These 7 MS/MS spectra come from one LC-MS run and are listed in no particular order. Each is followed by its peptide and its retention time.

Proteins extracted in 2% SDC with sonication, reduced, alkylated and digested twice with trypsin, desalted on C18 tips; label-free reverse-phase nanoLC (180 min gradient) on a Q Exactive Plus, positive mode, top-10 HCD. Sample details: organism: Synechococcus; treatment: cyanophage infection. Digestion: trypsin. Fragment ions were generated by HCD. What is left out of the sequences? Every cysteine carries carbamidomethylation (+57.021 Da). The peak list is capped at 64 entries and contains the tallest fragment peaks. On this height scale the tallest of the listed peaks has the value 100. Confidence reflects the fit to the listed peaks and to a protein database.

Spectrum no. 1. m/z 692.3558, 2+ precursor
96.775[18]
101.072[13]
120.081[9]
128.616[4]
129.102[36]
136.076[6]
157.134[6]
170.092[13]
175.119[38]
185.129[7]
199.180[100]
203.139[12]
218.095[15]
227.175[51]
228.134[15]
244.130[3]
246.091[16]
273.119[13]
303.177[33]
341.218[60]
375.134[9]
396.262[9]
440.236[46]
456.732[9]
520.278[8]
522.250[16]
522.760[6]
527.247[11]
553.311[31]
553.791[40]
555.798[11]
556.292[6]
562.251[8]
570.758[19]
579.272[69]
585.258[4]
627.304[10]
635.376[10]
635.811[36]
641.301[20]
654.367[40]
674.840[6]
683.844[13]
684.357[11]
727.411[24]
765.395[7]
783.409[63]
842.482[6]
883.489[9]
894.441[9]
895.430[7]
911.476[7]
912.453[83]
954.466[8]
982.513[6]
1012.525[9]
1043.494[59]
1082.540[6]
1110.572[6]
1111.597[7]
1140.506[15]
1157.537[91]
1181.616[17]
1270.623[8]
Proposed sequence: LLNMEETLHQR
Confidence in the match: 99%
Next best: none
Annotation:
96.775[18] (?)
101.072[13] (immonium Q)
120.081[9] (?)
128.616[4] (?)
129.102[36] (?)
136.076[6] (?)
157.134[6] (?)
170.092[13] (?)
175.119[38] (y1+)
185.129[7] (?)
199.180[100] (a2+)
203.139[12] (?)
218.095[15] (internal NM-CO)
227.175[51] (b2+)
228.134[15] (internal LN)
244.130[3] (?)
246.091[16] (internal NM)
273.119[13] (?)
303.177[33] (y2+)
341.218[60] (b3+)
375.134[9] (internal NME)
396.262[9] (?)
440.236[46] (y3+)
456.732[9] (y7++)
520.278[8] (?)
522.250[16] (y8++)
522.760[6] (?)
527.247[11] (?)
553.311[31] (?)
553.791[40] (?)
555.798[11] (?)
556.292[6] (?)
562.251[8] (?)
570.758[19] (y9-NH3++)
579.272[69] (y9++)
585.258[4] (?)
627.304[10] (y10-NH3++)
635.376[10] (?)
635.811[36] (y10++)
641.301[20] (?)
654.367[40] (y5+)
674.840[6] (?)
683.844[13] (precursor-NH3++)
684.357[11] (?)
727.411[24] (?)
765.395[7] (y6-H2O+)
783.409[63] (y6+)
842.482[6] (?)
883.489[9] (?)
894.441[9] (y7-H2O+)
895.430[7] (y7-NH3+)
911.476[7] (?)
912.453[83] (y7+)
954.466[8] (?)
982.513[6] (?)
1012.525[9] (?)
1043.494[59] (y8+)
1082.540[6] (?)
1110.572[6] (?)
1111.597[7] (?)
1140.506[15] (y9-NH3+)
1157.537[91] (y9+)
1181.616[17] (?)
1270.623[8] (y10+)
Elution time: 124.6 minutes

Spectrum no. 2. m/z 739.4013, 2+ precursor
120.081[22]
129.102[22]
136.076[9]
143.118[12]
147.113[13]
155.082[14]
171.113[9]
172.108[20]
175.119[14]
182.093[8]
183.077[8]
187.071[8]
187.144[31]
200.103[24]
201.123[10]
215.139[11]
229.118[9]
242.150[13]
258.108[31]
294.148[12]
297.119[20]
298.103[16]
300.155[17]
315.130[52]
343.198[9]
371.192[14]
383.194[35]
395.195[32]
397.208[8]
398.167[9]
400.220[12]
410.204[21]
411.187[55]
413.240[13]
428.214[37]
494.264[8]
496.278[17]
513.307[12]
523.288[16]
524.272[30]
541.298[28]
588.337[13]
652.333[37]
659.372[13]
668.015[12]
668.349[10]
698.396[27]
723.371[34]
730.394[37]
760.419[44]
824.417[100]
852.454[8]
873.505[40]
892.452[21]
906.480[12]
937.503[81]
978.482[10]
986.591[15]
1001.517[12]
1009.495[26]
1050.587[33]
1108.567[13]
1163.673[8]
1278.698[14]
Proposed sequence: QADLLITAGTVTM(ox)K
Confidence in the match: 99%
Next best: none
Annotation:
120.081[22] (?)
129.102[22] (y1-H2O+)
136.076[9] (?)
143.118[12] (?)
147.113[13] (y1+)
155.082[14] (?)
171.113[9] (?)
172.108[20] (a2+)
175.119[14] (?)
182.093[8] (b2-H2O+)
183.077[8] (b2-NH3+)
187.071[8] (internal AD)
187.144[31] (internal IT-CO)
200.103[24] (b2+)
201.123[10] (internal TV)
215.139[11] (internal IT)
229.118[9] (internal DL)
242.150[13] (?)
258.108[31] (?)
294.148[12] (y2+)
297.119[20] (b3-H2O+)
298.103[16] (b3-NH3+)
300.155[17] (internal ADL)
315.130[52] (b3+)
343.198[9] (internal ITAG)
371.192[14] (?)
383.194[35] (?)
395.195[32] (y3+)
397.208[8] (?)
398.167[9] (?)
400.220[12] (a4+)
410.204[21] (b4-H2O+)
411.187[55] (b4-NH3+)
413.240[13] (internal ADLL)
428.214[37] (b4+)
494.264[8] (y4+)
496.278[17] (?)
513.307[12] (a5+)
523.288[16] (b5-H2O+)
524.272[30] (b5-NH3+)
541.298[28] (b5+)
588.337[13] (y6-CH4SO+)
652.333[37] (y6+)
659.372[13] (y7-CH4SO+)
668.015[12] (?)
668.349[10] (?)
698.396[27] (?)
723.371[34] (y7+)
730.394[37] (precursor-H2O++)
760.419[44] (y8-CH4SO+)
824.417[100] (y8+)
852.454[8] (?)
873.505[40] (y9-CH4SO+)
892.452[21] (?)
906.480[12] (?)
937.503[81] (y9+)
978.482[10] (?)
986.591[15] (y10-CH4SO+)
1001.517[12] (?)
1009.495[26] (?)
1050.587[33] (y10+)
1108.567[13] (?)
1163.673[8] (y11+)
1278.698[14] (y12+)
Elution time: 147.2 minutes

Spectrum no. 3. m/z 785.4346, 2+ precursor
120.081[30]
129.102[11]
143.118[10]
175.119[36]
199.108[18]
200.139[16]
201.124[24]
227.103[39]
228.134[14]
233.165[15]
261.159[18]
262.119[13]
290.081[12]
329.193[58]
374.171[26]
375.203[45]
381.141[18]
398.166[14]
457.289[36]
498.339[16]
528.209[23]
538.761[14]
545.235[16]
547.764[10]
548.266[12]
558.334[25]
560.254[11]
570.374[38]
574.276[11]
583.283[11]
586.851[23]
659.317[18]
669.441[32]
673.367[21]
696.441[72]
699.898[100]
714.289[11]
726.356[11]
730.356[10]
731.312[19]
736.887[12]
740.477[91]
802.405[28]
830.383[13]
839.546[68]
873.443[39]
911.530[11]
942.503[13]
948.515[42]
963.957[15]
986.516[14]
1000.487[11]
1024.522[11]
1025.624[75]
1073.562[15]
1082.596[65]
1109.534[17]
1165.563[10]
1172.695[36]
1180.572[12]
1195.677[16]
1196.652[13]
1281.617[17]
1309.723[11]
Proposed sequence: GNPEFWVAVIKPGR
Confidence in the match: 99%
Next best: none
Annotation:
120.081[30] (immonium F)
129.102[11] (?)
143.118[10] (?)
175.119[36] (y1+)
199.108[18] (internal PE-CO)
200.139[16] (?)
201.124[24] (?)
227.103[39] (internal PE)
228.134[14] (?)
233.165[15] (?)
261.159[18] (?)
262.119[13] (?)
290.081[12] (?)
329.193[58] (y3+)
374.171[26] (internal PEF)
375.203[45] (?)
381.141[18] (b4-NH3+)
398.166[14] (b4+)
457.289[36] (y4+)
498.339[16] (?)
528.209[23] (b5-NH3+)
538.761[14] (?)
545.235[16] (b5+)
547.764[10] (?)
548.266[12] (?)
558.334[25] (?)
560.254[11] (internal PEFW)
570.374[38] (y5+)
574.276[11] (?)
583.283[11] (?)
586.851[23] (y10++)
659.317[18] (internal PEFWV)
669.441[32] (y6+)
673.367[21] (?)
696.441[72] (?)
699.898[100] (y12++)
714.289[11] (b6-NH3+)
726.356[11] (?)
730.356[10] (internal PEFWVA)
731.312[19] (b6+)
736.887[12] (?)
740.477[91] (y7+)
802.405[28] (?)
830.383[13] (b7+)
839.546[68] (y8+)
873.443[39] (?)
911.530[11] (?)
942.503[13] (?)
948.515[42] (?)
963.957[15] (?)
986.516[14] (?)
1000.487[11] (b9+)
1024.522[11] (?)
1025.624[75] (y9+)
1073.562[15] (?)
1082.596[65] (?)
1109.534[17] (?)
1165.563[10] (?)
1172.695[36] (y10+)
1180.572[12] (?)
1195.677[16] (?)
1196.652[13] (?)
1281.617[17] (?)
1309.723[11] (?)
Elution time: 176.3 minutes

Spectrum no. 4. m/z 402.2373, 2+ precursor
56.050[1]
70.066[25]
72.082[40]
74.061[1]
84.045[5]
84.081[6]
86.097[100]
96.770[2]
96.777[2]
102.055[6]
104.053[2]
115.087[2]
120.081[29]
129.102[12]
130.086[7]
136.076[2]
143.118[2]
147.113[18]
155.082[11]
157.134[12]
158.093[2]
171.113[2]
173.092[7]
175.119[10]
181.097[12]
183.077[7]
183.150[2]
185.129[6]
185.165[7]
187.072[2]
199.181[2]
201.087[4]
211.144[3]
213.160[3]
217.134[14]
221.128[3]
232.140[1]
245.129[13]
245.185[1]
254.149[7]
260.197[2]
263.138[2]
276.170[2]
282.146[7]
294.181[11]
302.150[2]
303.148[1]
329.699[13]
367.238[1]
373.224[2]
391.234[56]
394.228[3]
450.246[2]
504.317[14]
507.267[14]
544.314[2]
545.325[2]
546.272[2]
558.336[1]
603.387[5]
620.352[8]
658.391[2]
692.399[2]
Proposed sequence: EAVLPFK
Confidence in the match: 95%
Next best: none
Annotation:
56.050[1] (?)
70.066[25] (immonium P)
72.082[40] (immonium V)
74.061[1] (?)
84.045[5] (immonium E-H2O)
84.081[6] (immonium K-NH3)
86.097[100] (immonium L/I)
96.770[2] (?)
96.777[2] (?)
102.055[6] (a1+)
104.053[2] (?)
115.087[2] (?)
120.081[29] (immonium F)
129.102[12] (y1-H2O+)
130.086[7] (y1-NH3+)
136.076[2] (?)
143.118[2] (internal AV-CO)
147.113[18] (y1+)
155.082[11] (?)
157.134[12] (?)
158.093[2] (?)
171.113[2] (internal AV)
173.092[7] (a2+)
175.119[10] (?)
181.097[12] (?)
183.077[7] (b2-H2O+)
183.150[2] (internal LP-CO)
185.129[6] (?)
185.165[7] (internal VL-CO)
187.072[2] (?)
199.181[2] (?)
201.087[4] (b2+)
211.144[3] (internal LP)
213.160[3] (internal VL)
217.134[14] (internal PF-CO)
221.128[3] (?)
232.140[1] (?)
245.129[13] (internal PF)
245.185[1] (?)
254.149[7] (?)
260.197[2] (?)
263.138[2] (?)
276.170[2] (y2-H2O+)
282.146[7] (b3-H2O+)
294.181[11] (y2+)
302.150[2] (?)
303.148[1] (?)
329.699[13] (?)
367.238[1] (?)
373.224[2] (y3-H2O+)
391.234[56] (y3+)
394.228[3] (?)
450.246[2] (?)
504.317[14] (y4+)
507.267[14] (?)
544.314[2] (?)
545.325[2] (?)
546.272[2] (?)
558.336[1] (?)
603.387[5] (y5+)
620.352[8] (?)
658.391[2] (?)
692.399[2] (?)
Elution time: 128.4 minutes

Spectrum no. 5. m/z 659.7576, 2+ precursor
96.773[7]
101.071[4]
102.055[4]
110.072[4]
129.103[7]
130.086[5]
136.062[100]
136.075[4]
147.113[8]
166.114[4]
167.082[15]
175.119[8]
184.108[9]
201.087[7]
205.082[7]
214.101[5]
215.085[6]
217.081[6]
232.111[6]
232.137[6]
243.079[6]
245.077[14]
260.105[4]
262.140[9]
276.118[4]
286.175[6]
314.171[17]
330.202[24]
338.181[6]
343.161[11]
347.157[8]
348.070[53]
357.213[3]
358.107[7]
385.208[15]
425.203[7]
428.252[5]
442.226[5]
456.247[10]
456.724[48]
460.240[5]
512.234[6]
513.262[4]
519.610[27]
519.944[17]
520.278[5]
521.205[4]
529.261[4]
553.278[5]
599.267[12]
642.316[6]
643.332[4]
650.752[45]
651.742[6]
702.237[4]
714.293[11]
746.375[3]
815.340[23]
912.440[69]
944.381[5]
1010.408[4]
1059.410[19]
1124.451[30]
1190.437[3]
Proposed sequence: QMDETDSSYDK
Confidence in the match: 99%
Next best: none
Annotation:
96.773[7] (?)
101.071[4] (a1+)
102.055[4] (immonium E)
110.072[4] (?)
129.103[7] (y1-H2O+)
130.086[5] (y1-NH3+)
136.062[100] (?)
136.075[4] (immonium Y)
147.113[8] (y1+)
166.114[4] (?)
167.082[15] (?)
175.119[8] (?)
184.108[9] (?)
201.087[7] (?)
205.082[7] (?)
214.101[5] (?)
215.085[6] (?)
217.081[6] (?)
232.111[6] (a2+)
232.137[6] (?)
243.079[6] (b2-NH3+)
245.077[14] (?)
260.105[4] (b2+)
262.140[9] (y2+)
276.118[4] (?)
286.175[6] (?)
314.171[17] (?)
330.202[24] (?)
338.181[6] (?)
343.161[11] (?)
347.157[8] (?)
348.070[53] (?)
357.213[3] (?)
358.107[7] (b3-NH3+)
385.208[15] (?)
425.203[7] (y3+)
428.252[5] (?)
442.226[5] (?)
456.247[10] (?)
456.724[48] (?)
460.240[5] (?)
512.234[6] (y4+)
513.262[4] (?)
519.610[27] (?)
519.944[17] (?)
520.278[5] (?)
521.205[4] (y9-H2O++)
529.261[4] (?)
553.278[5] (?)
599.267[12] (y5+)
642.316[6] (?)
643.332[4] (?)
650.752[45] (precursor-H2O++)
651.742[6] (?)
702.237[4] (b6-H2O+)
714.293[11] (y6+)
746.375[3] (?)
815.340[23] (y7+)
912.440[69] (?)
944.381[5] (y8+)
1010.408[4] (?)
1059.410[19] (y9+)
1124.451[30] (?)
1190.437[3] (?)
Elution time: 64.5 minutes

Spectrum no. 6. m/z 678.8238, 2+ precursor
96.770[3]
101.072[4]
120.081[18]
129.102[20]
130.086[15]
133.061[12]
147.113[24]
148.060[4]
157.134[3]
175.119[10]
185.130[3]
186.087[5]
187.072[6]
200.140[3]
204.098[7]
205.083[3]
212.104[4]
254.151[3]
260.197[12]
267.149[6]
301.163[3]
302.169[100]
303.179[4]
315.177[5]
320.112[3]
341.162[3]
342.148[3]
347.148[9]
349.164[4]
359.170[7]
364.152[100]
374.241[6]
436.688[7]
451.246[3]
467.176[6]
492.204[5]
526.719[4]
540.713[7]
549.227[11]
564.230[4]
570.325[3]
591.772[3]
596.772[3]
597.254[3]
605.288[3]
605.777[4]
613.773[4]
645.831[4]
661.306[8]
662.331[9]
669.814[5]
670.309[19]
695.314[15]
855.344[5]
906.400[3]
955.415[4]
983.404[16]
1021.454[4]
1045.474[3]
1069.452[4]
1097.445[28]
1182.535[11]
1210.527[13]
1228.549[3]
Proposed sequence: FFREDCQNLK
Confidence in the match: 99%
Next best: none
Annotation:
96.770[3] (?)
101.072[4] (immonium Q)
120.081[18] (immonium F)
129.102[20] (y1-H2O+)
130.086[15] (y1-NH3+)
133.061[12] (?)
147.113[24] (y1+)
148.060[4] (?)
157.134[3] (?)
175.119[10] (?)
185.130[3] (?)
186.087[5] (?)
187.072[6] (?)
200.140[3] (?)
204.098[7] (?)
205.083[3] (?)
212.104[4] (?)
254.151[3] (?)
260.197[12] (y2+)
267.149[6] (a2+)
301.163[3] (?)
302.169[100] (?)
303.179[4] (?)
315.177[5] (?)
320.112[3] (?)
341.162[3] (?)
342.148[3] (?)
347.148[9] (?)
349.164[4] (?)
359.170[7] (?)
364.152[100] (?)
374.241[6] (y3+)
436.688[7] (?)
451.246[3] (b3+)
467.176[6] (?)
492.204[5] (b7++)
526.719[4] (?)
540.713[7] (b8-NH3++)
549.227[11] (b8++)
564.230[4] (?)
570.325[3] (?)
591.772[3] (?)
596.772[3] (?)
597.254[3] (b9-NH3++)
605.288[3] (y9++)
605.777[4] (?)
613.773[4] (?)
645.831[4] (?)
661.306[8] (?)
662.331[9] (y5+)
669.814[5] (precursor-H2O++)
670.309[19] (precursor-NH3++)
695.314[15] (b5+)
855.344[5] (b6+)
906.400[3] (y7+)
955.415[4] (a7+)
983.404[16] (b7+)
1021.454[4] (?)
1045.474[3] (y8-NH3+)
1069.452[4] (a8+)
1097.445[28] (b8+)
1182.535[11] (a9+)
1210.527[13] (b9+)
1228.549[3] (?)
Elution time: 89.4 minutes

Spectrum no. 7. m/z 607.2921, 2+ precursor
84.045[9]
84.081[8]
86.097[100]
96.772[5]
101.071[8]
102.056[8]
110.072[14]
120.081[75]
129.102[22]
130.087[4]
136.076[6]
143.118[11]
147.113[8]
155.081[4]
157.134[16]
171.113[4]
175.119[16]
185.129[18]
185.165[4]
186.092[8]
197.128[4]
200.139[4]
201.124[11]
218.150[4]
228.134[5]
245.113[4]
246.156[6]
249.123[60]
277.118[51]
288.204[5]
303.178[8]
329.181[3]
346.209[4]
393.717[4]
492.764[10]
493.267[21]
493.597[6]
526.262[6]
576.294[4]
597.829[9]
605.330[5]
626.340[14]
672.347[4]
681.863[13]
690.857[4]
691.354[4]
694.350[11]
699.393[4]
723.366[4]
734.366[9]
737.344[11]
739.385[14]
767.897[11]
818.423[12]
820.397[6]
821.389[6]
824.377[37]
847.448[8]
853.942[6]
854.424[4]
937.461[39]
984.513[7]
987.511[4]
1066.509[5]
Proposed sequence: FELSEDFQAK
Confidence in the match: 99%
Next best: none
Annotation:
84.045[9] (immonium E-H2O)
84.081[8] (immonium K-NH3)
86.097[100] (immonium L/I)
96.772[5] (?)
101.071[8] (immonium Q)
102.056[8] (immonium E)
110.072[14] (?)
120.081[75] (immonium F)
129.102[22] (y1-H2O+)
130.087[4] (y1-NH3+)
136.076[6] (?)
143.118[11] (?)
147.113[8] (y1+)
155.081[4] (?)
157.134[16] (?)
171.113[4] (?)
175.119[16] (?)
185.129[18] (?)
185.165[4] (?)
186.092[8] (?)
197.128[4] (?)
200.139[4] (y2-H2O+)
201.124[11] (y2-NH3+)
218.150[4] (y2+)
228.134[5] (?)
245.113[4] (?)
246.156[6] (?)
249.123[60] (a2+)
277.118[51] (b2+)
288.204[5] (?)
303.178[8] (?)
329.181[3] (y3-NH3+)
346.209[4] (y3+)
393.717[4] (?)
492.764[10] (?)
493.267[21] (?)
493.597[6] (?)
526.262[6] (?)
576.294[4] (?)
597.829[9] (?)
605.330[5] (?)
626.340[14] (?)
672.347[4] (?)
681.863[13] (?)
690.857[4] (?)
691.354[4] (?)
694.350[11] (?)
699.393[4] (?)
723.366[4] (?)
734.366[9] (?)
737.344[11] (y6+)
739.385[14] (?)
767.897[11] (?)
818.423[12] (?)
820.397[6] (?)
821.389[6] (?)
824.377[37] (y7+)
847.448[8] (?)
853.942[6] (?)
854.424[4] (?)
937.461[39] (y8+)
984.513[7] (?)
987.511[4] (?)
1066.509[5] (y9+)
Elution time: 146.7 minutes